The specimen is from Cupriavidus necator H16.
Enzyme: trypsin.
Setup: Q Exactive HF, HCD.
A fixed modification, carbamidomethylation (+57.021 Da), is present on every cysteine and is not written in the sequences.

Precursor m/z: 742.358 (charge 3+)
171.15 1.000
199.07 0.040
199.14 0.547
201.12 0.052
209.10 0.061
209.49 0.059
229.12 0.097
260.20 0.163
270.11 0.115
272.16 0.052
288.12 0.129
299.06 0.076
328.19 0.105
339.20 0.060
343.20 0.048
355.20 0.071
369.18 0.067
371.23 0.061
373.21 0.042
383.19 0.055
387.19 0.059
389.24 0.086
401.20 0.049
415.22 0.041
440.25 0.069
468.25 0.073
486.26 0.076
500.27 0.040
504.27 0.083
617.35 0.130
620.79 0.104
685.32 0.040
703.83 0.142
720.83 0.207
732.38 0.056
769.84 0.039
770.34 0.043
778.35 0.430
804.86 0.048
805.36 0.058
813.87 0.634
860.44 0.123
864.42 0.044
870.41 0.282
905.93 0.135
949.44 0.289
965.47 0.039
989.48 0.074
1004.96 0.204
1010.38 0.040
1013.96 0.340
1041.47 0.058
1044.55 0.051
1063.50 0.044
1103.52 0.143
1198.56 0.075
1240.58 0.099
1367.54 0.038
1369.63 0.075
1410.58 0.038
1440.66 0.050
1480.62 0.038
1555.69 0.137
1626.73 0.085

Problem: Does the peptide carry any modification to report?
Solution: Yes, report deamidation on N8.

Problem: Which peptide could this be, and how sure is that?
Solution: VVESAIAN(deam)AEHNEGADIDELK
Conf.: almost certain

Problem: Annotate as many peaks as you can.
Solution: 171.15 [a2], 813.87 [y15++], 199.14 [b2], 778.35 [y14++], 1013.96 [y19++], 949.44 [y18++], 870.41 [y16++], 720.83 [y13++], 1004.96 [y19-H2O++], 260.20 [y2], 1103.52 [y10], 1555.69 [y14], 905.93 [y17++], 617.35 [y5], 288.12 [int. ESA], 860.44 [y8], 270.11 [int. ESA-H2O], 328.19 [b3], 620.79 [y11++], 1240.58 [y11], 229.12 [int. VE], 389.24 [y3], 1626.73 [y15], 504.27 [y4], 486.26 [b5], 1369.63 [y12], 989.48 [y9], 468.25 [b5-H2O], 371.23 [y3-H2O], 387.19 [int. VESA], 805.36 [y15-NH3++], 732.38 [y6], 272.16 [int. SAI], 201.12 [int. VE-CO], 1440.66 [y13], 401.20 [int. ESAI], 343.20 [int. SAIA], 804.86 [b16++], 1063.50 [y20++], 770.34 [y14-NH3++ M+1], 415.22 [b4], 685.32 [y12++], 769.84 [y14-NH3++]